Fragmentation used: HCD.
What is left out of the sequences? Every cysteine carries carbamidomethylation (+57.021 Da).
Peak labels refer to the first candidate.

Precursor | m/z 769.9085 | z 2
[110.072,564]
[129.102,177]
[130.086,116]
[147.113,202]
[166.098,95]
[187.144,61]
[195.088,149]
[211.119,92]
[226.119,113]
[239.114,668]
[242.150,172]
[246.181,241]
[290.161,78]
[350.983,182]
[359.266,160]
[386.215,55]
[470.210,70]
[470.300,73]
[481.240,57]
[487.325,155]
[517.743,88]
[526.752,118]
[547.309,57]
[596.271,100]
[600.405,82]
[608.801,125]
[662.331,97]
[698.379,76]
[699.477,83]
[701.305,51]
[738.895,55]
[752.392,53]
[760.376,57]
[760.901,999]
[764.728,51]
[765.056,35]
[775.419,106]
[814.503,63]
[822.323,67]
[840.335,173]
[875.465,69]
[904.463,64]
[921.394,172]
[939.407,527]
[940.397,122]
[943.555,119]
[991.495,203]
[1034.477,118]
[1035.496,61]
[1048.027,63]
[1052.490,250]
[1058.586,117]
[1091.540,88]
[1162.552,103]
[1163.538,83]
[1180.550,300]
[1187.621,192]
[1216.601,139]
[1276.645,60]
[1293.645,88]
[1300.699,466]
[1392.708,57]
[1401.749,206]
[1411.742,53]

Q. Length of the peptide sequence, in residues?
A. 13 residues in total.

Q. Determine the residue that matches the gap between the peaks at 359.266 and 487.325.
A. Between the peaks lies a gap of 128.059, matching glutamine (Q), for which the residue mass is 128.059.

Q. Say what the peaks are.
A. 147.113: y_1; 246.181: y_2; 359.266: y_3; 487.325: y_4; 600.405: y_5; 699.477: y_6; 814.503: y_7; 943.555: y_8; 1058.586: y_9; 1187.621: y_10; 1300.699: y_11; 1401.749: y_12; 239.114: b_2; 481.240: b_4; 596.271: b_5; 840.335: b_7; 939.407: b_8; 470.210: b_8 2+; 1052.490: b_9; 526.752: b_9 2+; 1180.550: b_10; 1293.645: b_11; 1392.708: b_12; 129.102: y_1-H2O; 130.086: y_1-NH3; 470.300: y_4-NH3; 822.323: b_7-H2O; 921.394: b_8-H2O; 1034.477: b_9-H2O; 517.743: b_9-H2O 2+; 1162.552: b_10-H2O; 211.119: a_2; 760.901: precursor-H2O 2+; 242.150: internal-IQ; 110.072: Imm-H

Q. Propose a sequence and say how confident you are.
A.
1. HTLEDEDVIQIVK	99%

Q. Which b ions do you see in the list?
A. b2, b4, b5, b7, b8, b9, b10, b11 and b12.

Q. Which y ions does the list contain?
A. y1, y2, y3, y4, y5, y6, y7, y8, y9, y10, y11 and y12.